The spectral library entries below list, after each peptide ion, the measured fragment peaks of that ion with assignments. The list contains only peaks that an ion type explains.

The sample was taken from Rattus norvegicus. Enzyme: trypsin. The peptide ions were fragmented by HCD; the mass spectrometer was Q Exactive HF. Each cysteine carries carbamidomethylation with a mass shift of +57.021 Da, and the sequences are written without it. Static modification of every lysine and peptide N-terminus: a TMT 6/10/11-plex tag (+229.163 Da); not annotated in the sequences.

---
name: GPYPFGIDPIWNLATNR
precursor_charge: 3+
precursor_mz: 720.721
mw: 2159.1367
mz: [120.081,136.076,143.118,159.092,171.113,175.119,183.150,211.144,230.171,245.130,302.150,390.210,461.248,519.312,530.262,547.308,574.330,688.376,791.430,848.452,874.456,961.546,1076.563,1084.597,1199.620]
intensity: [0.494,0.112,0.095,0.473,0.118,0.295,0.463,0.209,0.195,0.113,0.104,0.095,0.262,0.114,0.171,1.000,0.170,0.409,0.238,0.602,0.705,0.180,0.519,0.616,0.146]
assignment: ["immonium F","immonium Y","int(GI-CO)","immonium W","int(GI)","y1","int(PI-CO)","int(PI)","tag ion","int(PF)","int(PFG)","y3","y4","a3","int(PFGID)","b3","y5","y6","b5","b6","y7","b7","b8","y9","y10"]
Certainty: 99%

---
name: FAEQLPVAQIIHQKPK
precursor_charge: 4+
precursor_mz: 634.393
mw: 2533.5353
mz: [101.071,102.055,110.072,120.081,169.133,197.129,200.103,230.171,268.166,313.188,365.907,376.276,396.225,415.798,448.277,473.331,479.828,507.662,509.307,548.357,573.036,577.318,604.898,661.444,677.385,705.378,716.962,725.469,760.989,790.465,800.459,810.528,818.463,830.585,850.542,859.049,958.649,1014.586,1085.623,1095.703,1213.682]
intensity: [0.157,0.078,0.158,0.118,0.216,0.155,0.086,0.202,0.098,0.044,0.057,0.223,0.162,0.097,0.134,0.335,0.197,0.059,0.049,0.484,0.242,0.372,0.413,0.218,0.090,1.000,0.102,0.191,0.429,0.074,0.041,0.146,0.811,0.061,0.041,0.556,0.061,0.067,0.069,0.077,0.060]
assignment: ["immonium Q","immonium E","immonium H","immonium F","int(PV-CO)","int(PV)","int(AQ)","tag ion","int(PVA)","int(AQI)","y5(3+)","y1","int(PVAQ)","y3(2+)","b2","y2","y4(2+)","y9(3+)","int(PVAQI)","y5(2+)","y11(3+)","b3","y6(2+)","y7(2+)","a4","b4","y8-NH3(2+)","y8(2+)","y9(2+)","a5","b5-H2O","y10(2+)","b5","y3","y11-NH3(2+)","y11(2+)","y4","b7","b8","y5","b9"]
Certainty: 99%

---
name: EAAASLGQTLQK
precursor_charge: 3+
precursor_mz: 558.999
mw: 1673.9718
mz: [101.072,230.171,376.276,487.307,504.335,572.323,617.422,641.349,659.360,718.467,754.427,772.444,829.461]
intensity: [0.093,1.000,0.717,0.136,0.765,0.153,0.378,0.186,0.361,0.120,0.083,0.142,0.201]
assignment: ["immonium Q","tag ion","y1","y2-NH3","y2","b4","y3","b5-H2O","b5","y4","b6-H2O","b6","b7"]
Certainty: 99%

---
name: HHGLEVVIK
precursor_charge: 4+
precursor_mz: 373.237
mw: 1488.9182
mz: [102.055,110.072,143.118,171.113,230.171,245.185,252.648,281.158,337.701,367.231,376.276,393.221,402.222,437.217,451.756,489.360,504.290,561.310,674.395,803.434,902.506]
intensity: [0.049,0.199,0.059,0.052,0.243,0.030,0.052,0.284,0.179,0.136,1.000,0.056,0.847,0.027,0.229,0.547,0.076,0.064,0.027,0.052,0.027]
assignment: ["immonium E","immonium H","int(GL-CO)","int(GL)","tag ion","y2(2+)","b2(2+)","b3(2+)","b4(2+)","b1","y1","b5-H2O(2+)","b5(2+)","int(HGLE)","b6(2+)","y2","b2","b3","b4","b5","b6"]
Certainty: 99%

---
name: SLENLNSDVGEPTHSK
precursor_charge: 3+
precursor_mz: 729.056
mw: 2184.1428
mz: [102.055,110.072,230.171,300.688,342.177,351.212,376.276,399.738,430.285,455.256,463.308,492.768,542.304,559.329,600.369,673.373,701.416,723.055,723.386,786.458,798.469,900.502,984.529,1102.561,1201.630,1387.694]
intensity: [0.144,0.567,0.785,0.524,0.127,0.170,0.807,0.918,0.133,0.187,0.753,0.244,0.343,0.235,0.372,0.499,0.243,0.198,0.384,0.423,1.000,0.216,0.390,0.678,0.158,0.479]
assignment: ["immonium E","immonium H","tag ion","y3(2+)","int(NLN)","y4(2+)","y1","y5(2+)","b2","y6-H2O(2+)","y2","y7(2+)","y8(2+)","b3","y3","b4","y4","prec-H2O(3+)","prec-NH3(3+)","b5","y5","b6","y7","b8","b9","b11"]
Certainty: 99%

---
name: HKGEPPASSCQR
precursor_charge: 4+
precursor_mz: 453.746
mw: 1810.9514
mz: [102.056,110.072,112.088,133.043,158.093,175.119,184.120,230.170,304.190,304.524,336.540,362.748,391.254,403.182,455.781,463.208,504.307,550.238,588.345,637.273,708.304,787.355,805.366]
intensity: [0.110,1.000,0.096,0.075,0.116,0.531,0.076,0.235,0.065,0.068,0.595,0.105,0.075,0.054,0.486,0.102,0.284,0.153,0.054,0.385,0.148,0.077,0.128]
assignment: ["immonium E","immonium H","immonium R-NH3","immonium C(cam)","y1-NH3","y1","b1(2+)","tag ion","b4(3+)","b4(3+) iso1","b5(3+)","b2(2+)","b3(2+)","y7(2+)","b4(2+)","y3","b5(2+)","y4","b7(2+)","y5","y6","y7-H2O","y7"]
Certainty: 99%